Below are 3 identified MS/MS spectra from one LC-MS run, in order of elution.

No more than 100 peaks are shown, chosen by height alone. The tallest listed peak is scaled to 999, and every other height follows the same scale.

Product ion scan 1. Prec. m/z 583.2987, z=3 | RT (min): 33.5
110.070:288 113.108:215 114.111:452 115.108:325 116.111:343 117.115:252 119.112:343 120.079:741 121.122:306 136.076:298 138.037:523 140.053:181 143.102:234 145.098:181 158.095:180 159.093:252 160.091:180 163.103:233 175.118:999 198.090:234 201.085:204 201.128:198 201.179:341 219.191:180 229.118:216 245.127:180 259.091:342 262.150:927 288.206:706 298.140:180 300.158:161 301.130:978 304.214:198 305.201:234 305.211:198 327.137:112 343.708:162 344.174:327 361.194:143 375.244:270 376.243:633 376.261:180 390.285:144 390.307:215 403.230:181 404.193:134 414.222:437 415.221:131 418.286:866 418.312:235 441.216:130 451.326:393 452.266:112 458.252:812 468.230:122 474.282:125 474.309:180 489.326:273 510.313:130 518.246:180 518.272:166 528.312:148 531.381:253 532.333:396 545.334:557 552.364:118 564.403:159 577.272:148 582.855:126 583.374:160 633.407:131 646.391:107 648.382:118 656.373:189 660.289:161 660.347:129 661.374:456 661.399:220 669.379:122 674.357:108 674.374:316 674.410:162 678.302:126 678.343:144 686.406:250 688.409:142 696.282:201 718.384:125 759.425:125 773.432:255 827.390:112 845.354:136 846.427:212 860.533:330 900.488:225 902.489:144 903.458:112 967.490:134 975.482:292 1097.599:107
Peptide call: YHLYTPAEVEAVISR
ID confidence: 99%
Lower-ranked matches: -
Modified residues: none | Elemental formula: C80H122N20O24 | Residues the ladder does not order: Y1-H2, L3-Y4, T5-A7, E8-V9, V12-I13
Fragment matches:
175.118  y1
262.150  y2
474.309  y4
545.334  y5
674.374  y6
902.489  y8
301.130  b2
577.272  b4
846.427  b7
158.095  y1-17
245.127  y2-17
528.312  y5-17
656.373  y6-18
678.343  b12-18(2+)
298.140  PAE internal
110.070  immonium H
136.076  immonium Y
113.108  reporter ion
114.111  reporter ion
115.108  reporter ion
116.111  reporter ion
117.115  reporter ion
119.112  reporter ion
121.122  reporter ion

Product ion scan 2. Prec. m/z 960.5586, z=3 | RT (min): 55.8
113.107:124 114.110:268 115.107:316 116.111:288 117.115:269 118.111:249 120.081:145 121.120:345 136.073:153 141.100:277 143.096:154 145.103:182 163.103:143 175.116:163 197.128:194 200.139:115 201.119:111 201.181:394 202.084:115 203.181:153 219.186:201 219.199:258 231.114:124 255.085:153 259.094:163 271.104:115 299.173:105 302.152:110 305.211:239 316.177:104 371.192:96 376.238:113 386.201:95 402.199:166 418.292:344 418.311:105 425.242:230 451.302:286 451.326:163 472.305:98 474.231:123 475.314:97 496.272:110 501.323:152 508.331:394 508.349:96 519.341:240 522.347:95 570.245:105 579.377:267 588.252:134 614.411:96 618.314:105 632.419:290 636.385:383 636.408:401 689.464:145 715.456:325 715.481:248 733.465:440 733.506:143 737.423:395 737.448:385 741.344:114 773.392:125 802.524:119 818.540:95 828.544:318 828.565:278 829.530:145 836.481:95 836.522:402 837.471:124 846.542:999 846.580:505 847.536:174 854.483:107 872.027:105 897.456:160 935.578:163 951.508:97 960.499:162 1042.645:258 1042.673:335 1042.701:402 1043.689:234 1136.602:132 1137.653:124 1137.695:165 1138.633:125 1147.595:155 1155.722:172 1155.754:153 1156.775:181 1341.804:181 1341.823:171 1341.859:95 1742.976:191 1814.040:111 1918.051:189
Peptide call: (itraq8)-ITLTLPVIN(deam)ASSNIAMVVTGAGK(itraq8)
ID confidence: 98%
Lower-ranked matches: -
Modified residues: an iTRAQ 8-plex tag on the N-terminus, deamidation on N9 and an iTRAQ 8-plex tag on K23 | Elemental formula: C114[13C]14H223N31[15N]2O38S | Residues the ladder does not order: P6-V7, N9-A10, S11-I14
Fragment matches:
451.326  y1
508.331  y2
579.377  y3
636.408  y4
737.448  y5
836.522  y6
935.578  y7
1137.653  y9
418.292  b1
519.341  b2
632.419  b3
733.465  b4
846.542  b5
1042.673  b7
1155.754  b8
1341.823  b10
1742.976  b14
1814.040  b15
501.323  b2-18
614.411  b3-18
715.456  b4-18
828.544  b5-18
302.152  AMV internal
386.201  SNIA internal
496.272  PVIN(deam)A internal
305.211  intact tag
113.107  reporter ion
114.110  reporter ion
115.107  reporter ion
116.111  reporter ion
117.115  reporter ion
118.111  reporter ion
121.120  reporter ion

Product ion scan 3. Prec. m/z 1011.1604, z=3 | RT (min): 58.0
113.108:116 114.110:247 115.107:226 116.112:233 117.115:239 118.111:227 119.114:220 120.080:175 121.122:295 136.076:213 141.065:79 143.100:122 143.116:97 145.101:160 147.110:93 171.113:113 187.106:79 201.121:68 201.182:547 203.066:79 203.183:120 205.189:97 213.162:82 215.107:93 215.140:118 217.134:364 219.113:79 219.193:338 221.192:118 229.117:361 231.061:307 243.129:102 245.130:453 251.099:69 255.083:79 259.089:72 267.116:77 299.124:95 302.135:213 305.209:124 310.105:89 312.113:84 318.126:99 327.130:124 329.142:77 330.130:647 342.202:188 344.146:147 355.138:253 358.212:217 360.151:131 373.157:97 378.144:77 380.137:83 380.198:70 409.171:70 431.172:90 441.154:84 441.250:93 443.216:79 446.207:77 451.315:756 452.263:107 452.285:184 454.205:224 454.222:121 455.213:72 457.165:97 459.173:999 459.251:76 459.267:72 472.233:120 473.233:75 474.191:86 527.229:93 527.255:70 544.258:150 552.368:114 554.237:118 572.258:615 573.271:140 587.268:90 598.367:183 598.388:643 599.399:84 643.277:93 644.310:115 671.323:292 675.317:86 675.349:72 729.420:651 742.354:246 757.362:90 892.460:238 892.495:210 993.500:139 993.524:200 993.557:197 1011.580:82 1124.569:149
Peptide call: DDVELVAVNDPFITTDYMTYMFK(itraq8)
ID confidence: 99%
Lower-ranked matches: -
Modified residues: an iTRAQ 8-plex tag on K23 | Elemental formula: C131[13C]7H207N28[15N]O43S2 | Residues the ladder does not order: V8-Y17
Fragment matches:
451.315  y1
598.388  y2
729.420  y3
892.495  y4
993.524  y5
1124.569  y6
231.061  b2
330.130  b3
459.173  b4
572.258  b5
671.323  b6
742.354  b7
312.113  b3-18
441.154  b4-18
554.237  b5-18
203.066  a2
302.135  a3
544.258  a5
327.130  NDP internal
342.202  VEL internal
344.146  DVE internal
358.212  PFI internal
136.076  immonium Y
113.108  reporter ion
114.110  reporter ion
115.107  reporter ion
116.112  reporter ion
117.115  reporter ion
118.111  reporter ion
119.114  reporter ion
121.122  reporter ion

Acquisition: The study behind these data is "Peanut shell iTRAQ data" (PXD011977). The sample under study is from Arachis hypogaea. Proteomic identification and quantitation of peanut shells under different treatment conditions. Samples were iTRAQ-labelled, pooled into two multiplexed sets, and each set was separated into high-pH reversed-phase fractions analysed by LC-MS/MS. The sample: run type: fraction series; material: shell; extract: high-pH reversed-phase peptide fraction; itraq channels: mixed treatment conditions. Proteolytic enzyme: trypsin. Spectra from TripleTOF 5600.